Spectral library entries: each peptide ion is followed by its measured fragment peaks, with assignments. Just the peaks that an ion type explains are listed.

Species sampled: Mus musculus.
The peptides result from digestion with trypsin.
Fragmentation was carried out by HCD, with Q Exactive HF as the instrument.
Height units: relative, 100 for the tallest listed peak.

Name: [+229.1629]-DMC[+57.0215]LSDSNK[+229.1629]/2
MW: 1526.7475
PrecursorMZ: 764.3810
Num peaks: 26
133.043 4 imm C(cam)
230.170 100 whole tag
292.078 4 internal MC[+57.0215]
345.197 50 b1
376.275 19 y1
448.242 12 a2
473.292 4 y2-NH3
476.238 17 b2
490.319 8 y2
559.340 2 y3-H2O
577.351 34 y3
608.274 20 a3
636.269 30 b3
692.378 8 y4
721.359 12 a4
749.352 10 b4
779.410 12 y5
808.390 2 a5
836.386 5 b5
892.491 3 y6
933.401 1 b6-H2O
951.412 23 b6
1038.442 5 b7
1052.523 4 y7
1152.483 3 b8
1183.566 2 y8
Match confidence: secure, 99%

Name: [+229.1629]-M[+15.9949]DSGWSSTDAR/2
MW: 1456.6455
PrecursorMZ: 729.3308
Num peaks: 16
157.109 2 y1-H2O
158.093 8 y1-NH3
159.092 7 imm W
175.119 26 y1
229.130 8 y2-NH3
230.170 28 whole tag
246.156 100 y2
344.156 3 y3-NH3
428.234 16 b2-CH4SO
515.266 3 b3-CH4SO
572.289 7 b4-CH4SO
697.331 7 prec-CH4SO^2
758.366 2 b5-CH4SO
966.427 9 y9
1081.456 7 y10
1148.505 8 b9-CH4SO
Match confidence: secure, 99%